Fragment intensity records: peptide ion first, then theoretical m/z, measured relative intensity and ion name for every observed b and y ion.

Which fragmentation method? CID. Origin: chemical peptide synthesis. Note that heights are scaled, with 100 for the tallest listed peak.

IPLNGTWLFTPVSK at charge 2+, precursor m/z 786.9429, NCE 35
234.145   2 (y(2))
324.228   2 (b(3))
333.213   1 (y(3))
396.237   1 (y(7)++)
430.266   22 (y(4))
438.271   4 (b(4))
489.276   2 (y(8)++)
495.293   1 (b(5))
531.314   14 (y(5))
568.311   1 (y(10)++)
596.340   3 (b(6))
625.332   3 (y(11)++)
678.382   19 (y(6))
681.874   5 (y(12)++)
730.401   100 (y(13)++)
791.466   4 (y(7))
895.504   6 (b(8))
977.545   16 (y(8))
1042.572   4 (b(9))
1078.593   6 (y(9))
1135.615   12 (y(10))
1143.620   8 (b(10))
1240.672   1 (b(11))
1249.658   15 (y(11))
1339.741   2 (b(12))
1362.742   7 (y(12))
1426.773   3 (b(13))
1459.794   1 (y(13))

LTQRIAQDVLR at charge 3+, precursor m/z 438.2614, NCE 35
175.119   3 (y(1))
194.139   1 (y(3)++)
215.139   18 (b(2))
250.153   1 (b(4)++)
251.653   1 (y(4)++)
288.203   8 (y(2))
306.695   6 (b(5)++)
315.682   3 (y(5)++)
342.214   12 (b(6)++)
343.198   2 (b(3))
351.201   5 (y(6)++)
387.271   8 (y(3))
406.243   12 (b(7)++)
463.756   8 (b(8)++)
485.793   13 (y(8)++)
499.299   5 (b(4))
502.298   21 (y(4))
513.291   3 (b(9)++)
549.823   100 (y(9)++)
569.833   3 (b(10)++)
600.346   52 (y(10)++)
612.383   3 (b(5))
630.357   16 (y(5))
683.420   5 (b(6))
701.394   4 (y(6))
811.478   1 (b(7))
814.478   1 (y(7))
926.505   1 (b(8))

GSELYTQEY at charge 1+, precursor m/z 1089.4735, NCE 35
311.124   1 (y(2))
387.187   3 (b(4))
439.182   7 (y(3))
540.230   19 (y(4))
550.251   13 (b(5))
651.298   13 (b(6))
703.293   17 (y(5))
779.357   34 (b(7))
816.377   10 (y(6))
908.400   100 (b(8))
945.420   4 (y(7))
1032.452   1 (y(8))

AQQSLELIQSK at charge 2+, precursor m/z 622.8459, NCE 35
200.103   18 (b(2))
234.145   14 (y(2))
328.162   14 (b(3))
359.211   1 (y(6)++)
362.203   49 (y(3))
415.194   7 (b(4))
459.269   1 (y(8)++)
475.287   45 (y(4))
523.298   32 (y(9)++)
528.278   23 (b(5))
587.327   7 (y(10)++)
588.372   36 (y(5))
657.320   16 (b(6))
717.414   71 (y(6))
770.404   31 (b(7))
830.498   22 (y(7))
883.488   56 (b(8))
917.530   66 (y(8))
1011.547   25 (b(9))
1045.589   100 (y(9))
1098.579   7 (b(10))

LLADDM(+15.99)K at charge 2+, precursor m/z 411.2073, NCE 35
147.113   10 (y(1))
227.175   32 (b(2))
262.605   1 (y(4)++)
294.148   20 (y(2))
298.123   7 (y(5)++)
298.213   7 (b(3))
354.665   4 (y(6)++)
524.202   11 (y(4))
528.266   12 (b(5))
595.239   100 (y(5))
675.302   4 (b(6))
708.323   23 (y(6))

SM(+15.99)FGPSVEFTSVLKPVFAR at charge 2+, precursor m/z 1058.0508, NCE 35
393.224   3 (y(3))
439.165   1 (b(4))
492.293   1 (y(4))
536.217   1 (b(5))
559.340   2 (y(10)++)
589.346   100 (y(5))
623.249   3 (b(6))
717.441   40 (y(6))
722.318   4 (b(7))
763.882   2 (b(14)++)
812.408   2 (b(15)++)
830.525   40 (y(7))
838.972   24 (y(15)++)
851.360   6 (b(8))
861.942   1 (b(16)++)
867.483   37 (y(16)++)
929.593   8 (y(8))
941.017   58 (y(17)++)
998.429   3 (b(9))
1014.535   10 (y(18)++)
1016.625   33 (y(9))
1099.476   4 (b(10))
1117.673   19 (y(10))
1186.509   2 (b(11))
1264.741   32 (y(11))
1285.577   9 (b(12))
1393.784   58 (y(12))
1398.661   14 (b(13))
1492.852   14 (y(13))
1526.756   19 (b(14))
1579.884   3 (y(14))
1623.809   1 (b(15))
1676.937   8 (y(15))
1722.877   3 (b(16))
1733.958   4 (y(16))
1869.946   1 (b(17))
1940.983   3 (b(18))